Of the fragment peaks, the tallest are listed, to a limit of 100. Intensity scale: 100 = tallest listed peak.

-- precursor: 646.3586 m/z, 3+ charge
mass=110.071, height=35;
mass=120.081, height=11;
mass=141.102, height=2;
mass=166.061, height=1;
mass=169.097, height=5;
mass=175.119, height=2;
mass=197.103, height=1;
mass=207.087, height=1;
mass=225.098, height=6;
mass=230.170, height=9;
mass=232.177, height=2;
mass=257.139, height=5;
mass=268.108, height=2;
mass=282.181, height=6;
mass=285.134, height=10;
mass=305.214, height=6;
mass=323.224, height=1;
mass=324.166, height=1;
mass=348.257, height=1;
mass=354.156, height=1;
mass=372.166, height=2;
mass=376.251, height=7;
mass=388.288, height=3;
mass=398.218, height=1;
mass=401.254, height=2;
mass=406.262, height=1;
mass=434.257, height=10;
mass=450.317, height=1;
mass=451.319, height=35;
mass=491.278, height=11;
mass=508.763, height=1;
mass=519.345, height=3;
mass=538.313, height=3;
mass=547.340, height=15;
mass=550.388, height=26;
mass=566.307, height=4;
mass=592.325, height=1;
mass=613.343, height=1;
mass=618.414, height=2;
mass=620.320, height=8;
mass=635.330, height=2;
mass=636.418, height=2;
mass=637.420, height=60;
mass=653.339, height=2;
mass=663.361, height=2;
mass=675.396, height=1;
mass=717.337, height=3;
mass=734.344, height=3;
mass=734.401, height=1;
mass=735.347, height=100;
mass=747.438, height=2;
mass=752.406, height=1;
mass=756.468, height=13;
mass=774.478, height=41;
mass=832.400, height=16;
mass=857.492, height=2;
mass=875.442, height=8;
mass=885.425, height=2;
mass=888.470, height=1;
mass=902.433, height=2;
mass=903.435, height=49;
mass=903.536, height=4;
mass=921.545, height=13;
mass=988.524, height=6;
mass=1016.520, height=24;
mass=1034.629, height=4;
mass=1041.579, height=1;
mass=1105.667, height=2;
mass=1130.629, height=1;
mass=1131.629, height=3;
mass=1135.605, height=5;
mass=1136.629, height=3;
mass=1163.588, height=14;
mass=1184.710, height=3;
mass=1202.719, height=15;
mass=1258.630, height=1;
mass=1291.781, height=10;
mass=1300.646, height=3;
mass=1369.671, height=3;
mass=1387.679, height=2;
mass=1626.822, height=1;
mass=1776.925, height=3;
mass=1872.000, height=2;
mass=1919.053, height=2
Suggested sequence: (tmtpro)-ADEDPALFHSVK(tmtpro) (confidence 99%)
Mods: a TMTpro tag on the N-terminus and a TMTpro tag on K12
Theoretical neutral mass: 1936.0551 Da
Error: -0.6 ppm
Protein's organism: Mus musculus
Explained peaks:
y1: 451.319
y2: 550.388
y3: 637.420
y4: 774.478
y5: 921.545
y6: 1034.629
y7: 1105.667
y8: 1202.719
b1: 376.251
b2: 491.278
b3: 620.320
b4: 735.347
b5: 832.400
b6: 903.435
b7: 1016.520
b8: 1163.588
b9: 1300.646
b10: 1387.679
y4-H2O: 756.468
y5-H2O: 903.536
y8-H2O: 1184.710
b4-H2O: 717.337
b6-H2O: 885.425
b10-H2O: 1369.671
a1: 348.257
a3: 592.325
a6: 875.442
a7: 988.524
internal-PA-CO: 141.102
internal-PA: 169.097
internal-HS-CO: 197.103
internal-HS-H2O: 207.087
internal-HS: 225.098
internal-FH-CO: 257.139
internal-PAL: 282.181
internal-FH: 285.134
internal-HSV: 324.166
internal-FHS-H2O: 354.156
internal-FHS: 372.166
internal-LFH: 398.218
internal-PALFH: 566.307
internal-PALFHS: 653.339
imm H: 110.071
imm F: 120.081
whole tag: 305.214

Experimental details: Material from Mus musculus was analysed. Conditions of this sample: strain: C57BL/6J; genotype: wild type; mixed in run: ages 6, 15, 24 and 30 months. The proteins underwent trypsin digestion. Recorded on Orbitrap Fusion Lumos.